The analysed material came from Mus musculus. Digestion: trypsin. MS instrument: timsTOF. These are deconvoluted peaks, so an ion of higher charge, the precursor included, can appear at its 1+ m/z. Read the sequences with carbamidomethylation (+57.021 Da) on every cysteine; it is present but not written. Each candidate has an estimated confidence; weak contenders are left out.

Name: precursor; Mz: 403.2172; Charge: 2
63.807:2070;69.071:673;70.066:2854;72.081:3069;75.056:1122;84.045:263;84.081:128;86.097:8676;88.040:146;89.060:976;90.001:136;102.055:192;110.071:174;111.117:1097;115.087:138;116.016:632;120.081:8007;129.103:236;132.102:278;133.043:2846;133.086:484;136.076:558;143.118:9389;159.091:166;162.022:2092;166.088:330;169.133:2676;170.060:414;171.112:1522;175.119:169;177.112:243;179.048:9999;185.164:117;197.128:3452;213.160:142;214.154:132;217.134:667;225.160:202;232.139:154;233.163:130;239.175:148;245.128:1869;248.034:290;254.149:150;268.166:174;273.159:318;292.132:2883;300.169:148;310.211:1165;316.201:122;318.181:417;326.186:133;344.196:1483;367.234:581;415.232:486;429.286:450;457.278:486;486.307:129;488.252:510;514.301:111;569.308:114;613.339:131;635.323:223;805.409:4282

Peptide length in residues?
7 residues.

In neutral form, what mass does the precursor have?
Subtract 1.00728 from the m/z and multiply the result by 2: 804.420 Da.

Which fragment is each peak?
179.048	y1 +C
292.132	y2 +L
488.252	y4 +PV
635.323	y5 +F
171.112	b2 +GI
318.181	b3 +F
415.232	b4 +P
514.301	b5 +V
300.169	b3-H2O
143.118	a2
486.307	a5
169.133	internal PV-CO
185.164	internal VL-CO
197.128	internal PV
213.160	internal VL
217.134	internal FP-CO
245.128	internal FP
310.211	internal PVL
344.196	internal FPV
457.278	internal IFPV
70.066	Imm-P
72.081	Imm-V
86.097	Imm-L/I
120.081	Imm-F
133.043	Imm-C(cam)

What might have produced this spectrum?
GIFPVLC
Estimated probability: 0.90